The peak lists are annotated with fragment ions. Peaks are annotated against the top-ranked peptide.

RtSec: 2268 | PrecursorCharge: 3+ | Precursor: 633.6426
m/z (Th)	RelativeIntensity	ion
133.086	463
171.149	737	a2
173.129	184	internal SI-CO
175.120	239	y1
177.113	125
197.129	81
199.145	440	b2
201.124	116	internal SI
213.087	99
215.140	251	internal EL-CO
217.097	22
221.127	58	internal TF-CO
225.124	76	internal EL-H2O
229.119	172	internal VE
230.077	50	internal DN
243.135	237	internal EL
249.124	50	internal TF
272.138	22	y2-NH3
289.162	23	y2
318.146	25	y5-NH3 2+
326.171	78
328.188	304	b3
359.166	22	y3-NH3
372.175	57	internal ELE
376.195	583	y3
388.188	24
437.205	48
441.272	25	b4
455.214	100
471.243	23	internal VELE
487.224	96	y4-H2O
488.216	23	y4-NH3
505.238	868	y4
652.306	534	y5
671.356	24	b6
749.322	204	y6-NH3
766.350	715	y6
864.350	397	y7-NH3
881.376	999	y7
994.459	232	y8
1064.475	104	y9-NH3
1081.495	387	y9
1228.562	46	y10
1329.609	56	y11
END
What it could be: {"VVELETFSIDNFESNR": 0.99}
Chemical formula: C83H127N21O30
Monoisotopic mass: 1897.9058 Da
Mass error: +0.1 ppm
Bond coverage: 14 of 15
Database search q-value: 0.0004
Protein: Thimet oligopeptidase (LMXM_26_1570, E9AYD6)
Protein positions: 96-111
Organism: Leishmania mexicana
Precursor neutral mass: 1897.906 Da
Order not shown by the fragments: none

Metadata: Sample source (organism): Leishmania mexicana MHOM/GT/2001/U1103. The study defines the protein composition of the Leishmania mexicana promastigote flagellum. Promastigotes were deflagellated by calcium shock and mechanical shearing; isolated flagella and deflagellated cell bodies were each split into detergent-soluble and detergent-insoluble fractions, and the four fractions were compared by label-free spectral index quantitation (SINQ) to find proteins enriched in each. Calcium shock and shearing, sucrose gradient centrifugation, 1% octylglucoside soluble/insoluble split; SDS-PAGE lanes cut into eight gel slices, TCEP/iodoacetamide, PNGase F deglycosylation, trypsin digestion, C18 desalting; Ultimate 3000 RSLCnano coupled to Q Exactive Orbitrap. The sample: run type: fraction series; time: promastigote stage; material: deflagellated cell bodies; extract: detergent-soluble (1% octylglucoside supernatant); fraction: gel slice 3. Protease: trypsin. MS used: Q Exactive.